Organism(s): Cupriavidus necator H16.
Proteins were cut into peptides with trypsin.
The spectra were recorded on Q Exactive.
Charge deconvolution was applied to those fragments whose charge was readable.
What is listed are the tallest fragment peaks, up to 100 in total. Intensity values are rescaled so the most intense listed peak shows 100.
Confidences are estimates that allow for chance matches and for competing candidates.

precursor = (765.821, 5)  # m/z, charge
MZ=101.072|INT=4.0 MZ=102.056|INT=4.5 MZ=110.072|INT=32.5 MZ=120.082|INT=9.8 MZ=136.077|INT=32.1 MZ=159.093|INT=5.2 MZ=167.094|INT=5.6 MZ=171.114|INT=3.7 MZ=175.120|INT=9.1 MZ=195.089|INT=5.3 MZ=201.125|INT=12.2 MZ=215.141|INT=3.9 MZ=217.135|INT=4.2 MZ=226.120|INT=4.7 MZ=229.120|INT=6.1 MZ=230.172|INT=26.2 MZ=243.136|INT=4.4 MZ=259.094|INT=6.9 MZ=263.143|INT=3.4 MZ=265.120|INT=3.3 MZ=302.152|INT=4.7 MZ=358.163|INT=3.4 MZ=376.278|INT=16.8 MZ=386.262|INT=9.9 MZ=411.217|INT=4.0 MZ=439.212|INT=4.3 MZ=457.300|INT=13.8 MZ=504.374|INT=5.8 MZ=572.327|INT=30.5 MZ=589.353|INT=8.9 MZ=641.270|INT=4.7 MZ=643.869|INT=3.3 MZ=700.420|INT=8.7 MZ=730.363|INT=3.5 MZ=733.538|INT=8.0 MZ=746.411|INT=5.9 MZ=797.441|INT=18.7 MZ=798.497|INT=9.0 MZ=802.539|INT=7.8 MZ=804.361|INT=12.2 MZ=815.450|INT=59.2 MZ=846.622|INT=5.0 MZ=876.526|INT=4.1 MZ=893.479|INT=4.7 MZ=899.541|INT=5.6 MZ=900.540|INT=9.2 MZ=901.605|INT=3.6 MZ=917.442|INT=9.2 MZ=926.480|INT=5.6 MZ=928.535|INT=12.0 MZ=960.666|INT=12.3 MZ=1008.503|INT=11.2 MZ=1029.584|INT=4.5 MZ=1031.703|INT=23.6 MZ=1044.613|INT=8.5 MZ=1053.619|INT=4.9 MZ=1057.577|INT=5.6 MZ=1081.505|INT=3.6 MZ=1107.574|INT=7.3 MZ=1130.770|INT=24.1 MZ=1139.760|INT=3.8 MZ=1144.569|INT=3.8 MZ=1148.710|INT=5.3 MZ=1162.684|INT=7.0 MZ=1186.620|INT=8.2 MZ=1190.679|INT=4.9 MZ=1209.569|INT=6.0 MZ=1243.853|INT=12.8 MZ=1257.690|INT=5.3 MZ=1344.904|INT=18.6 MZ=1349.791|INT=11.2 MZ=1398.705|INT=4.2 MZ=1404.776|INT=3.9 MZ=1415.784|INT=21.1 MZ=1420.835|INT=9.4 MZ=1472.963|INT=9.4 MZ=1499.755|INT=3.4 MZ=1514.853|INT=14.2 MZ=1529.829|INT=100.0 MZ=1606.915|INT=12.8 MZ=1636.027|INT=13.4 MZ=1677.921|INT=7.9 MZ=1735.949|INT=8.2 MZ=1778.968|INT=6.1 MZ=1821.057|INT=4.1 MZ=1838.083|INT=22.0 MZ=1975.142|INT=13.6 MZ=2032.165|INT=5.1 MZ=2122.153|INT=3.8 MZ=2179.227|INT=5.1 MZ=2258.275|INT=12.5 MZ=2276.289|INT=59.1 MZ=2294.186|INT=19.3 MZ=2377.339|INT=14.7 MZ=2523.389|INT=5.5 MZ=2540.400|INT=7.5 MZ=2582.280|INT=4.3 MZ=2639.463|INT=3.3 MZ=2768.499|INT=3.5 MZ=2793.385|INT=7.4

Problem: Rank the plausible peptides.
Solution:
  GVADK(tmt)DIEEVYTPFGHSDYQTIVANIK(tmt)K(tmt) (99%)

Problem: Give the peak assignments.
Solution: 815.450 (b6); 2276.289 (y16); 110.072 (immonium H); 136.077 (immonium Y); 230.172 (intact tag); 1130.770 (y6); 1031.703 (y5); 1838.083 (y12); 797.441 (b6-H2O); 1344.904 (y8); 376.278 (y1); 2377.339 (y17); 1975.142 (y13); 1636.027 (y10); 1243.853 (y7); 2258.275 (y16-H2O); 960.666 (y4); 201.125 (DI-CO internal); 928.535 (b7); 120.082 (immonium F); 1472.963 (y9); 900.540 (a7); 700.420 (b5); 1186.620 (b9); 733.538 (y2); 2540.400 (y18); 259.094 (EE internal); 229.120 (DI internal); 1057.577 (b8); 167.094 (GH-CO internal); 2523.389 (y18-NH3); 195.089 (GH internal); 2032.165 (y14); 2179.227 (y15); 846.622 (y3); 641.270 (PFGHSD internal); 302.152 (PFG internal); 102.056 (immonium E); 1029.584 (a8); 243.136 (IE internal); 439.212 (PFGH internal); 1821.057 (y12-NH3); 101.072 (immonium Q); 215.141 (TI internal); 171.114 (VA internal); 2768.499 (y20); 358.163 (DIE internal); 265.120 (YT internal); 2639.463 (y19)

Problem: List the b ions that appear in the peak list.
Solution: b5, b6, b7, b8 and b9.

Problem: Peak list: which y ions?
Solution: y1, y2, y3, y4, y5, y6, y7, y8, y9, y10, y12, y13, y14, y15, y16, y17, y18, y19 and y20.